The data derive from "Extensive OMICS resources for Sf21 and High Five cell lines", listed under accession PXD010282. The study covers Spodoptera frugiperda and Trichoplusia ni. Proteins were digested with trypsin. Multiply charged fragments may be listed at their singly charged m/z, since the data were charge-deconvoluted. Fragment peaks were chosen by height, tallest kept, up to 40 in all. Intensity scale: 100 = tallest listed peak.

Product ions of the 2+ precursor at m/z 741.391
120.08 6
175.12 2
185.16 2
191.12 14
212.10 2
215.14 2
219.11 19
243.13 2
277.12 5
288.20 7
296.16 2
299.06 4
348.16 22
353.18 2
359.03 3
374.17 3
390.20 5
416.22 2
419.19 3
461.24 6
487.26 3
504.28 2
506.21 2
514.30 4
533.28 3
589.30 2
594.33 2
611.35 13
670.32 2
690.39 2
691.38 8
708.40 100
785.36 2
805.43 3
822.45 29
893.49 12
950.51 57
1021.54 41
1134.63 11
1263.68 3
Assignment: AFELAGANPPPELR (99%)
PTMs: none | Chemical formula: C67H104N18O20 | Explained intensity: 92% | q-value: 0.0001 | Source protein: Probable ATP-dependent RNA helicase DDX46 (LOC113507674, A0A7E5WZR3) | Protein positions: 733-746 | Species: Trichoplusia ni | Stretches of unproven order: A1-F2, P11-E12
Identified fragments:
175.12 y1
288.20 y2
514.30 y4
611.35 y5
708.40 y6
822.45 y7
893.49 y8
950.51 y9
1021.54 y10
1134.63 y11
1263.68 y12
219.11 b2
348.16 b3
461.24 b4
589.30 b6
594.33 y5-NH3
690.39 y6-H2O
691.38 y6-NH3
805.43 y7-NH3
191.12 a2
212.10 int. NP
215.14 int. EL-CO
243.13 int. EL
277.12 int. FE
390.20 int. FEL
120.08 Imm-F